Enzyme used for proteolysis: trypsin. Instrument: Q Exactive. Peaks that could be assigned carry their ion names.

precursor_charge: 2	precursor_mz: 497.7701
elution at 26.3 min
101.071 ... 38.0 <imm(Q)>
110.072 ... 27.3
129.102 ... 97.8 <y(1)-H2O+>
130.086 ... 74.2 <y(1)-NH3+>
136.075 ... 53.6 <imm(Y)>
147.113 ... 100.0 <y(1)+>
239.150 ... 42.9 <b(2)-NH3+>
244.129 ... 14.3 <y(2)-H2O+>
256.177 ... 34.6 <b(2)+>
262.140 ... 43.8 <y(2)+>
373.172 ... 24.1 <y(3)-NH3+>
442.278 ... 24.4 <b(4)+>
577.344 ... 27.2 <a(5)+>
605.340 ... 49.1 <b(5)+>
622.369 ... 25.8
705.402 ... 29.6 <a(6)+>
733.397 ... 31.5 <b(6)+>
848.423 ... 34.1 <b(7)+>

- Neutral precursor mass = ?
  The calculation (m/z − 1.00728) × 2 returns 993.526 Da.

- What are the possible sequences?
  VRVSYQDK - very high, 99%

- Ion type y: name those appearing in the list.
  y1 and y2.

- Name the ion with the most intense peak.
  It is y(1)+ at m/z 147.113: the last residue (K), charge 1+.

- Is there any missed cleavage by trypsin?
  Cleavage did not occur after R2; the total is 1.

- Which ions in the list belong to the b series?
  b2, b4, b5, b6 and b7.